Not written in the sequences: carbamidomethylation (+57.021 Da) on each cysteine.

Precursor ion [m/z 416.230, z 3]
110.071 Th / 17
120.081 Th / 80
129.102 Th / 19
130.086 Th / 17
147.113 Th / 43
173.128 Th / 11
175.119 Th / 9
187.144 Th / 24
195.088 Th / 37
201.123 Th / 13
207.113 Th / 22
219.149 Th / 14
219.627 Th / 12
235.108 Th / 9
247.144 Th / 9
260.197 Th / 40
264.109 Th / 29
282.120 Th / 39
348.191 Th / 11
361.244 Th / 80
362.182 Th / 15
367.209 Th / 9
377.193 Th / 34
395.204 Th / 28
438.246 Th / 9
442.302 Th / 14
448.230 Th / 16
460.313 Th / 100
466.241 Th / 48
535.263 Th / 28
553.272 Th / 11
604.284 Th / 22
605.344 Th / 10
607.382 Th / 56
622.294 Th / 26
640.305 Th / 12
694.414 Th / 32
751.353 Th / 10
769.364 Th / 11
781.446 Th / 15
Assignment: GHSIASSFVTLK
Confidence: very strong
Elemental formula: C56H91N15O17
Protein: Glycerophosphocholine phosphodiesterase GDE1 (GDE1, Q02979)
Location: 1034-1045
Neutral mass: 1245.668 Da
Order not shown by the fragments: G1-H2
Fragment ions:
110.071 Th / 17 imm. H
120.081 Th / 80 imm. F
129.102 Th / 19 y(1)-H2O
130.086 Th / 17 y(1)-NH3
147.113 Th / 43 y(1)
173.128 Th / 11 internal SI-CO
175.119 Th / 9 unassigned
187.144 Th / 24 unassigned
195.088 Th / 37 b(2)
201.123 Th / 13 internal SI
207.113 Th / 22 internal SF-CO
219.149 Th / 14 internal FV-CO
219.627 Th / 12 unassigned
235.108 Th / 9 internal SF
247.144 Th / 9 internal FV
260.197 Th / 40 y(2)
264.109 Th / 29 b(3)-H2O
282.120 Th / 39 b(3)
348.191 Th / 11 internal FVT
361.244 Th / 80 y(3)
362.182 Th / 15 unassigned
367.209 Th / 9 a(4)
377.193 Th / 34 b(4)-H2O
395.204 Th / 28 b(4)
438.246 Th / 9 a(5)
442.302 Th / 14 y(4)-H2O
448.230 Th / 16 b(5)-H2O
460.313 Th / 100 y(4)
466.241 Th / 48 b(5)
535.263 Th / 28 b(6)-H2O
553.272 Th / 11 b(6)
604.284 Th / 22 unassigned
605.344 Th / 10 unassigned
607.382 Th / 56 y(5)
622.294 Th / 26 b(7)-H2O
640.305 Th / 12 b(7)
694.414 Th / 32 y(6)
751.353 Th / 10 unassigned
769.364 Th / 11 b(8)-H2O
781.446 Th / 15 y(7)

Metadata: The sample was obtained from Saccharomyces cerevisiae. Enzyme used for proteolysis: trypsin. Instrument: Orbitrap Fusion Lumos.